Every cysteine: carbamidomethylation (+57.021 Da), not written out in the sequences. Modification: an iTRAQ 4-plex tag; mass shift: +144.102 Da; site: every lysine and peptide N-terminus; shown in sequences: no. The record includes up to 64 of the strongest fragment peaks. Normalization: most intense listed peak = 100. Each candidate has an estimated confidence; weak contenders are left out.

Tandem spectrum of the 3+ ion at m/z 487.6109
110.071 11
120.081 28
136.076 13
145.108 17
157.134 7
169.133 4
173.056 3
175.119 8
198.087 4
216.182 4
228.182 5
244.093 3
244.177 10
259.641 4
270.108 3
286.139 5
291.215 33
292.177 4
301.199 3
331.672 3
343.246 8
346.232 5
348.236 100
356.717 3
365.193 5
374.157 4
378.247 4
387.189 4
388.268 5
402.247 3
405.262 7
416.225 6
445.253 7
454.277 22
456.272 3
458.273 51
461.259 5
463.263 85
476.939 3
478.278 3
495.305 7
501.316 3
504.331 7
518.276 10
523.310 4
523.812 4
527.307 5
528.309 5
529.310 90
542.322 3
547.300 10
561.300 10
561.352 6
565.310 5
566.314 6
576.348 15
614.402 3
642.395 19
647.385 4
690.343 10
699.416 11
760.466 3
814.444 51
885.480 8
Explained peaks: intact tag 145.11, internal-GN[Deamidated] 173.06, a1 216.18, internal-GN[Deamidated]A 244.09, b1 244.18, internal-VDA 286.14, y1 291.22, b2 343.25, y2 348.24, y3-H2O 445.25, b3 458.27, y3 463.26, a4 501.32, b4 529.31, y4 576.35, a5 614.40, b5 642.40, y5 647.39, b6 699.42, b7 814.44, b8 885.48
Assignment: VVDALGN[Deamidated]AIDGK
Confidence: 99%
Formula: C58[13C]6H109N15[15N]2O21; Calculated monoisotopic mass: 1459.8126 Da; Error: -1.2 ppm; Intensity explained: 66%; Bond coverage: 11 of 11; Species: Mus musculus; Neutral mass: 1459.811 Da; Order taken from the database: none

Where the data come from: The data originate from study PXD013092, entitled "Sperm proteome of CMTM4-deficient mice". Species sampled: Mus musculus. Recorded for this sample: material: sperm; itraq mix: Cmtm4 knockout and wild type. Proteins were proteolysed with trypsin. The instrument in this experiment was Q Exactive.